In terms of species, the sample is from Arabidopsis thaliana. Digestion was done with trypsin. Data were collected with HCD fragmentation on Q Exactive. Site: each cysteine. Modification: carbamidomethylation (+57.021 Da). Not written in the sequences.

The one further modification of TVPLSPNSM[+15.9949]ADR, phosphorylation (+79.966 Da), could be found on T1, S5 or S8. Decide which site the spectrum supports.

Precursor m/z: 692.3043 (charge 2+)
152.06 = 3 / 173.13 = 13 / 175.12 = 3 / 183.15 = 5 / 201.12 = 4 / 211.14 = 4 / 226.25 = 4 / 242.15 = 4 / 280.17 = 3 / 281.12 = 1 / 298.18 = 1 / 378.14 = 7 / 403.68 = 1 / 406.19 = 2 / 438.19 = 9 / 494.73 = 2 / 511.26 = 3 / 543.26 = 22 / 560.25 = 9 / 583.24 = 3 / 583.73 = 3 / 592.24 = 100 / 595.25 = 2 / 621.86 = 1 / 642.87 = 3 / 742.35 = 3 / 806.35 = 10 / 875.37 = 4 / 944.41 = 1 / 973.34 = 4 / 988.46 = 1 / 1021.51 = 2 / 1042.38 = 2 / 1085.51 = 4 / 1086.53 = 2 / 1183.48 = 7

With the modification at S5, the peptide reads TVPLS[+79.9663]PNSM[+15.9949]ADR. Ion evidence (y7²⁺ at 403.68, y5 at 595.25 and y7 at 806.35) fits S5, not S8. Looking at y10²⁺ at 592.24, y8 at 973.34 and y10 at 1183.48, the match is with S5, not with T1.

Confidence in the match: 99%
Fragment matches: 173.13 (a2), 175.12 (y1), 183.15 (int PL-CO), 201.12 (b2), 211.14 (int PL), 280.17 (b3-H2O), 298.18 (b3), 378.14 (int PLS[+79.9663]), 403.68 (y7²⁺), 438.19 (y8-H3PO4²⁺), 494.73 (y9-H3PO4²⁺), 543.26 (y10-H3PO4²⁺), 560.25 (b5-H2O), 583.24 (y10-H2O²⁺), 583.73 (y10-NH3²⁺), 592.24 (y10²⁺), 595.25 (y5), 742.35 (y7-CH4SO), 806.35 (y7), 875.37 (y8-H3PO4), 973.34 (y8), 988.46 (y9-H3PO4), 1085.51 (y10-H3PO4), 1183.48 (y10)